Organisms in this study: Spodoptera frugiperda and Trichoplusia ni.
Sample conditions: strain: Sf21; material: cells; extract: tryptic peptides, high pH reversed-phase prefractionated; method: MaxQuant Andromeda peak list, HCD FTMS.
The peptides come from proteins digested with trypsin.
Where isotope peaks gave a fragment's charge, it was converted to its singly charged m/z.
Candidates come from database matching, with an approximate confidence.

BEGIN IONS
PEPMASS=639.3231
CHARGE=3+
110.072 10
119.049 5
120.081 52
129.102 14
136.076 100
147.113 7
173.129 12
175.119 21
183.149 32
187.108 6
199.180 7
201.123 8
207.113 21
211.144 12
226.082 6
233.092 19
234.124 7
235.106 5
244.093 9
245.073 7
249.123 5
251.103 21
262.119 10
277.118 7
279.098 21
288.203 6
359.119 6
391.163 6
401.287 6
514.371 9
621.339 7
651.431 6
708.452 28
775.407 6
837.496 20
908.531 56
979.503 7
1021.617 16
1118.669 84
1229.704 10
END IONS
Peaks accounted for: 110.072 = imm. H, 120.081 = imm. F, 136.076 = imm. Y, 175.119 = y1, 183.149 = PI-CO internal, 211.144 = PI internal, 226.082 = EN-H2O internal, 234.124 = NF-CO internal, 244.093 = EN internal, 249.123 = FE-CO internal, 251.103 = a2, 262.119 = NF internal, 277.118 = FE internal, 279.098 = b2, 288.203 = y2, 359.119 = DEN internal, 391.163 = ENF internal, 401.287 = y3, 514.371 = y4, 651.431 = y5, 708.452 = y6, 837.496 = y7, 908.531 = y8, 1021.617 = y9, 1118.669 = y10, 1229.704 = y11-H2O
Interpretation: YDENFEPIAEGHLLLR
Est. probability: 0.99
Modified residues: none; Precursor error: -0.1 ppm; Order not shown by the fragments: Y1-D2, E3-E6